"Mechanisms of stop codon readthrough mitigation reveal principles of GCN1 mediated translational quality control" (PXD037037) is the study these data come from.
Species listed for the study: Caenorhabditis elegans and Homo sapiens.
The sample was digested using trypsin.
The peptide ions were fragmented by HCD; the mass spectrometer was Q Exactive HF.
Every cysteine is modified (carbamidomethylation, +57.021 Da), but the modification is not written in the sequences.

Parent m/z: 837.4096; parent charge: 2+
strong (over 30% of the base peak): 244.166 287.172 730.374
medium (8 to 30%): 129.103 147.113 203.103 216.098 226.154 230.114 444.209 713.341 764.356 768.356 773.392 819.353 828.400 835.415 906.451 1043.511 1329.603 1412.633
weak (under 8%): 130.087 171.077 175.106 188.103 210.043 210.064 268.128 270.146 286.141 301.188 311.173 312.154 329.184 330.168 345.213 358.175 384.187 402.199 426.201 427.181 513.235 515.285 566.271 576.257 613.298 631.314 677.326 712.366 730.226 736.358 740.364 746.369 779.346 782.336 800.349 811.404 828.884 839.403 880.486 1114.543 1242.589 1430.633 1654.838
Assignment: TTTQQAHASSSSAATPK
Estimated confidence: confident
Mods: none | Chemical formula: C67H112N22O28 | Calculated mass: 1672.8016 Da | Precursor error: +1.8 ppm | Cleavages seen: 9 of 16 | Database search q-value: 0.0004 | Protein: Putative actin-binding protein UNC-115 (unc-115, O77133) | Organism: Caenorhabditis elegans
Peaks accounted for: 730.374 y8-H2O; 244.166 y2; 147.113 y1; 129.103 y1-H2O; 1043.511 y11; 226.154 y2-H2O; 835.415 y9; 764.356 b16 2+; 906.451 y10; 203.103 b2; 1329.603 b14; 1412.633 b15-H2O; 828.400 parent-H2O 2+; 230.114 int(TQ); 768.356 b7; 345.213 y3; 130.087 y1-NH3; 736.358 y15 2+; 1430.633 b15; 839.403 b8; 1114.543 y12; 1242.589 y13; 828.884 parent-NH3 2+; 270.146 int(ATP); 740.364 a7; 613.298 b6-H2O; 175.106 a2; 811.404 a8; 677.326 y14-NH3 2+; 286.141 b3-H2O